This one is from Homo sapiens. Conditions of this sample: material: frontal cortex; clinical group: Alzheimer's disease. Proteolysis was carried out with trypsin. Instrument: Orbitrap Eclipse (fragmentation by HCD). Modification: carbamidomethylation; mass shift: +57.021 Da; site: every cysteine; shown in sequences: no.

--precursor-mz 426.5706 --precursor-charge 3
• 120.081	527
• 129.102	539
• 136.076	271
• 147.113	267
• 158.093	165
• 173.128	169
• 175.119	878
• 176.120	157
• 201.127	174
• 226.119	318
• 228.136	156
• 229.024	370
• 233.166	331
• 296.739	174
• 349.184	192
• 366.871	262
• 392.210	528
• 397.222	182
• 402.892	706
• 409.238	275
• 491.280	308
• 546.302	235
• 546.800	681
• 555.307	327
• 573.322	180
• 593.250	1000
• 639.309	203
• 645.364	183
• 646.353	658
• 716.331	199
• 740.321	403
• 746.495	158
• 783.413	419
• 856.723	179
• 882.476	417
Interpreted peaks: {"158.093": "y1-17", "175.119": "y1", "176.120": "y1 iso1", "392.210": "y7^2+", "402.892": "y11^3+", "491.280": "y9^2+", "546.302": "y10-18^2+", "546.800": "y10-17^2+", "555.307": "y10^2+", "646.353": "y6", "783.413": "y7", "882.476": "y8"}
ID: APQVVHGEATIR (confidence 0.99)
Calculated monoisotopic mass: 1276.6888 Da | Matched intensity: 45% | Bonds covered: 7 of 11 | Protein's organism: Homo sapiens | Neutral mass: 1276.690 Da | Order taken from the database: G7-I11